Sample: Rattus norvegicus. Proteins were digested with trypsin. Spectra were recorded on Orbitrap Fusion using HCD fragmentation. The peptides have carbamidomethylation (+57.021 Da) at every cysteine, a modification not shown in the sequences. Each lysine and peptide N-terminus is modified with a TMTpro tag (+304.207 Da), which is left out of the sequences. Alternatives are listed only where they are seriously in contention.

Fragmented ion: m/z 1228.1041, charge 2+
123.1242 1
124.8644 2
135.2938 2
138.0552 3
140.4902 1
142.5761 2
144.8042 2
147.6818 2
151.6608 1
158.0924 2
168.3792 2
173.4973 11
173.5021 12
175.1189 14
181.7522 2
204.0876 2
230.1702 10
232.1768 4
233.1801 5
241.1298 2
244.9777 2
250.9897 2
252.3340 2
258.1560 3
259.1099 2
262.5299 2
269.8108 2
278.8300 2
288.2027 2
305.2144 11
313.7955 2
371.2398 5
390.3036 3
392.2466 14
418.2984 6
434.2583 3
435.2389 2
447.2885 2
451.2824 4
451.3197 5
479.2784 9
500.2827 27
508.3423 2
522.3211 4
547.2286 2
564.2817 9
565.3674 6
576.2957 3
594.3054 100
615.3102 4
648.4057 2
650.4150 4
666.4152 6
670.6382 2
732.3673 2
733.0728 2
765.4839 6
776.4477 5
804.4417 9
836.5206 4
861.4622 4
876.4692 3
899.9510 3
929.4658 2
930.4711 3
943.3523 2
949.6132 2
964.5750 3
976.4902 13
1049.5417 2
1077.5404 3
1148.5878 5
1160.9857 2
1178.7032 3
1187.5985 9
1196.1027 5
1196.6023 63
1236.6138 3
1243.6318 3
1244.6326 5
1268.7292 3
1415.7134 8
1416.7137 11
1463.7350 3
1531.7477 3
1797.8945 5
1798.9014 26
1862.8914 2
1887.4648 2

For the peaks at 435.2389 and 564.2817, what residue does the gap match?
They sit 129.0428 apart, and that matches glutamate (E) (residue mass 129.0426).

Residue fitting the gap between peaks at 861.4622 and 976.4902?
The spacing comes out at 115.0280. That corresponds to aspartate (D), residue mass 115.0269.

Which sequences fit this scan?
SSDPLGDTASNLGSAVDELM(ox)R
Reliability: 0.98

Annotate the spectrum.
158.0924  y1-NH3
175.1189  y1
258.1560  y2-CH4SO
305.2144  tag ion
371.2398  y3-CH4SO
392.2466  b1
435.2389  y3
451.2824  a2
479.2784  b2
500.2827  y4-CH4SO
564.2817  y4
576.2957  b3-H2O
594.3054  b3
615.3102  y5-CH4SO
776.4477  a5
804.4417  b5
861.4622  b6
929.4658  y9-CH4SO
976.4902  b7
1049.5417  a8
1077.5404  b8
1196.1027  prec-CH4SO++
1243.6318  y12-CH4SO
1415.7134  y14-CH4SO
1416.7137  y14-CH4SO iso1
1797.8945  y18-CH4SO

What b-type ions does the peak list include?
b1, b2, b3, b5, b6, b7 and b8.